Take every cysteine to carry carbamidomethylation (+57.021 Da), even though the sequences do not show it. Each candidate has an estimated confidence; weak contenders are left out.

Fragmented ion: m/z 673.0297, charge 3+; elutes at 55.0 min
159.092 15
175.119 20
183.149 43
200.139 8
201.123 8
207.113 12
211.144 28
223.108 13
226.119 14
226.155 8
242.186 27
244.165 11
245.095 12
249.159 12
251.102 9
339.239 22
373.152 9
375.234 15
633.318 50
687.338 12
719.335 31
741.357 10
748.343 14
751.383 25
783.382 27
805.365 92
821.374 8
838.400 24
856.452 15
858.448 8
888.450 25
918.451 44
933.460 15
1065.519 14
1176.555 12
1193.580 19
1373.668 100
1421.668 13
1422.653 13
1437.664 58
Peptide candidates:
#1 LKPIKPM[Oxidation]QFLGDEETVR [0.80]
#2 LKPIKP[Oxidation]MQFLGDEETVR [0.15]
Source protein: Phosphoglycerate mutase 1 (PGAM1, P18669) | Location: 224-240
Interpreted peaks for the first candidate: 175.119 y1, 183.149 internal PI-28, 201.123 internal TV, 211.144 internal PI, 226.155 internal KP, 242.186 b2, 245.095 internal PM[Oxidation], 339.239 b3, 373.152 internal PM[Oxidation]Q, 375.234 y3, 633.318 y5, 687.338 y12-64(2+), 719.335 y12(2+), 748.343 y6, 751.383 y13-64(2+), 783.382 y13(2+), 805.365 y7, 856.452 y15-64(2+), 888.450 y15(2+), 918.451 y8, 1065.519 y9, 1176.555 y10-17, 1193.580 y10, 1373.668 y12-64, 1437.664 y12

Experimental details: Sampled organism(s): Homo sapiens. PGAM1 immunoprecipitated from A549 cells, SDS-PAGE, in-gel reduction, alkylation and trypsin/chymotrypsin digestion; nano-LC C18 (Easy-nLC 1200) on Q Exactive, positive mode, data-dependent HCD, m/z 300-1800. Experimental condition: strain: A549; material: cells; extract: PGAM1 immunoprecipitate, in-gel digest. Protein digestion was performed with trypsin. The instrument in this experiment was Q Exactive HF; ions were fragmented by HCD.